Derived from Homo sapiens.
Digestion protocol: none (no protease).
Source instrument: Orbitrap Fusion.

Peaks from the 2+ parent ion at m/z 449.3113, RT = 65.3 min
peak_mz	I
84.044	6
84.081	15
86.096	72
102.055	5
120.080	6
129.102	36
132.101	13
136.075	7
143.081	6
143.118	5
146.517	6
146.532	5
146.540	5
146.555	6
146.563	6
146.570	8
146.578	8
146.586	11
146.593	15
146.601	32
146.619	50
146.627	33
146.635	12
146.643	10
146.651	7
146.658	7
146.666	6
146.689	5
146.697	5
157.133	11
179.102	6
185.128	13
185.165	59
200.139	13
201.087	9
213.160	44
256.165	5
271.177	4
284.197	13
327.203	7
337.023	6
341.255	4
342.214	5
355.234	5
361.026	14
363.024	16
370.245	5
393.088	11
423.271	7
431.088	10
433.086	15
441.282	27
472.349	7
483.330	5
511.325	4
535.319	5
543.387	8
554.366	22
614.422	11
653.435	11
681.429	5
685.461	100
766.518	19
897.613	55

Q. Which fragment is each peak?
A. 132.101 [y1], 472.349 [y4], 543.387 [y5], 614.422 [y6], 685.461 [y7], 213.160 [b2], 284.197 [b3], 355.234 [b4], 554.366 [b6], 653.435 [b7], 766.518 [b8], 185.165 [a2], 897.613 [precursor], 256.165 [int(LAA)], 271.177 [int(AAK)], 327.203 [int(LAAA)], 341.255 [int(KVI)], 342.214 [int(AAAK)], 370.245 [int(AAKV)], 84.081 [immonium K-NH3], 86.096 [immonium L/I]

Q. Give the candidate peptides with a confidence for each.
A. VLAAAKVIL (0.99)

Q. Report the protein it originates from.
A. Centromere protein W (CENPW, Q5EE01), residues 75 to 83.